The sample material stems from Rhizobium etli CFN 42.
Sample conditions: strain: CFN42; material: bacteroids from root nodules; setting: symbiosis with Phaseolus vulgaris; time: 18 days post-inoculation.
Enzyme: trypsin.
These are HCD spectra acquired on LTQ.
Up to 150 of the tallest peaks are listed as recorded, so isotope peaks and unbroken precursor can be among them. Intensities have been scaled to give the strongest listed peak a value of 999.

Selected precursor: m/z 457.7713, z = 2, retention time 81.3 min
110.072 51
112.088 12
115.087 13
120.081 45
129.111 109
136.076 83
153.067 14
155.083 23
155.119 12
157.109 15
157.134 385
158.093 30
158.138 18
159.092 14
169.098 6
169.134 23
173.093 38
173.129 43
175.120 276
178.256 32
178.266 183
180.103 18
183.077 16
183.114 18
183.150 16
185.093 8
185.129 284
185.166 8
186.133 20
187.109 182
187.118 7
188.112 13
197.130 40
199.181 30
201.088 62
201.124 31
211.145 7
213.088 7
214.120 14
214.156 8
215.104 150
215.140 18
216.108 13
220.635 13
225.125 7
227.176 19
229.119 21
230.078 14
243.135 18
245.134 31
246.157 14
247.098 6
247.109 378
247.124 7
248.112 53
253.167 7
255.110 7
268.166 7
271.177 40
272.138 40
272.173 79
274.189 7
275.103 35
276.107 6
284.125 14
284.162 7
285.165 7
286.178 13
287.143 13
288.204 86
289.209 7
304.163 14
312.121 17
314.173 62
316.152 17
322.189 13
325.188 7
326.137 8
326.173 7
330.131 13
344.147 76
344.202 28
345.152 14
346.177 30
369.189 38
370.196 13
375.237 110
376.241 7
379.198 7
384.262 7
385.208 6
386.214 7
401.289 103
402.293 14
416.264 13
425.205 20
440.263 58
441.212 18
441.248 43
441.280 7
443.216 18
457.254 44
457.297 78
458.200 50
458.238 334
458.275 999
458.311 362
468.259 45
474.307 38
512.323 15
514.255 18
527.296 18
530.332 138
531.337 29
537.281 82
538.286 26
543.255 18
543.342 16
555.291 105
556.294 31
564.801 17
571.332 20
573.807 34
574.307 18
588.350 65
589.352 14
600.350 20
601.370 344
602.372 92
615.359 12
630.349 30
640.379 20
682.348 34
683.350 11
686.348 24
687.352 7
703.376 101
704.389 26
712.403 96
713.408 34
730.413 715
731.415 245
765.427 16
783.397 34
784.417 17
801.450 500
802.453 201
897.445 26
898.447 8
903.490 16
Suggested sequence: LAEAELLR [99%]
Modified residues: none
Elemental formula: C40H71N11O13
Calculated monoisotopic mass: 913.5233 Da
Error: +5.2 ppm
Explained intensity: 43%
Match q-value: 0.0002
Source protein: Protein HflC (hflC, Q2K6H1)
Residues: 193-200
Species: Rhizobium etli
Precursor neutral mass: 913.528 Da
Residues the ladder does not order: none
Peaks accounted for: {"112.088": "Imm-R-NH3", "157.109": "y(1)-H2O", "157.134": "a(2)", "158.093": "y(1)-NH3", "158.138": "a(2) isotope", "173.093": "internal-AE-CO", "175.120": "y(1)", "183.077": "internal-AE-H2O", "185.129": "b(2)", "186.133": "b(2) isotope", "199.181": "internal-LL-CO", "201.088": "internal-AE", "215.140": "internal-EL-CO", "225.125": "internal-EL-H2O", "227.176": "internal-LL", "243.135": "internal-EL", "271.177": "y(2)-NH3", "286.178": "a(3)", "288.204": "y(2)", "289.209": "y(2) isotope", "312.121": "internal-EAE-H2O", "314.173": "b(3)", "330.131": "internal-EAE", "384.262": "y(3)-NH3", "385.208": "b(4)", "401.289": "y(3)", "402.293": "y(3) isotope", "443.216": "internal-EAEL", "512.323": "y(4)-H2O", "514.255": "b(5)", "530.332": "y(4)", "531.337": "y(4) isotope", "601.370": "y(5)", "602.372": "y(5) isotope", "712.403": "y(6)-H2O", "713.408": "y(6)-H2O isotope", "730.413": "y(6)", "731.415": "y(6) isotope", "784.417": "y(7)-NH3", "801.450": "y(7)", "802.453": "y(7) isotope"}